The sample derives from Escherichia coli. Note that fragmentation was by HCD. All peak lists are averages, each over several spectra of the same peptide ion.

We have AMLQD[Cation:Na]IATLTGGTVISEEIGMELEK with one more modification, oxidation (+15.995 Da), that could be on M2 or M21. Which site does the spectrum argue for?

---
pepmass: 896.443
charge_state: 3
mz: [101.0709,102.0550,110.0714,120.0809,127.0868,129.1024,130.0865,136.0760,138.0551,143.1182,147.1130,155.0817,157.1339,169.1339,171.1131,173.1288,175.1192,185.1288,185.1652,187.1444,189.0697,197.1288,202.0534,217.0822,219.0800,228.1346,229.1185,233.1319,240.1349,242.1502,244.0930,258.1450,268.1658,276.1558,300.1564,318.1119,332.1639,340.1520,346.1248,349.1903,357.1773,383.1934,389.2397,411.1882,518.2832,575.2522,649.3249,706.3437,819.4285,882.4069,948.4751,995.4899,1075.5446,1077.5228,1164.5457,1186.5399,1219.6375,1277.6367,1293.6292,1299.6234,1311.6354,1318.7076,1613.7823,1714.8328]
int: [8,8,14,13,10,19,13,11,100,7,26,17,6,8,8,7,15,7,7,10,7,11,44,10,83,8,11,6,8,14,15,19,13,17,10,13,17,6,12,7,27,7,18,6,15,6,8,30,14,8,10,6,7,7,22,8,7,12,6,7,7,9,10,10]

The position is M2, as in AM[Oxidation]LQD[Cation:Na]IATLTGGTVISEEIGMELEK. Ion(s) b2 at 219.0800, y6 at 706.3437 and y10 at 1164.5457: match for M2, no match for M21.

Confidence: high, 99%
Explained peaks: 101.0709 = imm. Q | 102.0550 = imm. E | 129.1024 = y1-H2O | 130.0865 = y1-NH3 | 147.1130 = y1 | 155.0817 = b2-CH4SO | 219.0800 = b2 | 258.1450 = y2-H2O | 268.1658 = b3-CH4SO | 276.1558 = y2 | 300.1564 = int(EIG) | 318.1119 = int(GME) | 332.1639 = b3 | 346.1248 = int(SEE) | 389.2397 = y3 | 518.2832 = y4 | 649.3249 = y5 | 706.3437 = y6 | 819.4285 = y7 | 882.4069 = b8 | 948.4751 = y8 | 995.4899 = b9 | 1077.5228 = y9 | 1164.5457 = y10 | 1277.6367 = y11 | 1293.6292 = b13-H2O | 1311.6354 = b13